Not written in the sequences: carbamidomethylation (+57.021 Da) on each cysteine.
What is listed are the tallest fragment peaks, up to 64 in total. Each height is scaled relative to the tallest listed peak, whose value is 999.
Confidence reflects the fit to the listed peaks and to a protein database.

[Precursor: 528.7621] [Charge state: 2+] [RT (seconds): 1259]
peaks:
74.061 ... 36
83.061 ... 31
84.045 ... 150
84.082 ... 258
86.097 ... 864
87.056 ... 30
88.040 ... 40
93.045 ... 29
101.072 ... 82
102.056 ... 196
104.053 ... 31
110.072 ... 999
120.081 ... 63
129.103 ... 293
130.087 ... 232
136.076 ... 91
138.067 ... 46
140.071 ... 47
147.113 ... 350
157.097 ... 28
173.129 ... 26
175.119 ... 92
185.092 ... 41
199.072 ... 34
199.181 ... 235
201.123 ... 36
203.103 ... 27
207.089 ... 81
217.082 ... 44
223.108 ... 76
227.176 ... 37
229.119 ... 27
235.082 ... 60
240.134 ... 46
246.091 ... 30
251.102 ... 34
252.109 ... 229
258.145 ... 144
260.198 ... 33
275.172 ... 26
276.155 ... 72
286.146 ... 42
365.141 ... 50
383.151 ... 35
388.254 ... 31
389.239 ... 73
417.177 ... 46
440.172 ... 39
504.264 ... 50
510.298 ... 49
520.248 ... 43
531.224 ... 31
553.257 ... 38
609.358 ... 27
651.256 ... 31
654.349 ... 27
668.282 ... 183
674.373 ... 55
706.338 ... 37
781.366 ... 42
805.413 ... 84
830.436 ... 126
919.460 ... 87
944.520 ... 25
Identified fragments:
- Imm-E-H2O, 84.045
- Imm-K-NH3, 84.082
- Imm-L/I, 86.097
- Imm-N, 87.056
- Imm-D, 88.040
- Imm-E, 102.056
- Imm-M, 104.053
- Imm-H, 110.072
- y1-H2O, 129.103
- y1-NH3, 130.087
- y1, 147.113
- int ID-CO, 201.123
- int ID, 229.119
- b2-NH3, 235.082
- int NM, 246.091
- b2, 252.109
- y2-H2O, 258.145
- y2, 276.155
- b3-H2O, 365.141
- b3, 383.151
- y3, 389.239
- int MGID, 417.177
- b4, 440.172
- y4, 504.264
- prec-NH3^2+, 520.248
- b5, 553.257
- b6-NH3, 651.256
- b6, 668.282
- y6, 674.373
- b7, 781.366
- y7, 805.413
- y8, 919.460
Match: HNMGIDIEK
Certainty: confident
Elemental formula: C44H73N13O15S
Bonds covered: 8 of 8
Observed mass: 1055.510 Da
Residues the ladder does not order: none

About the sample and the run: The protease used was trypsin. These are HCD spectra.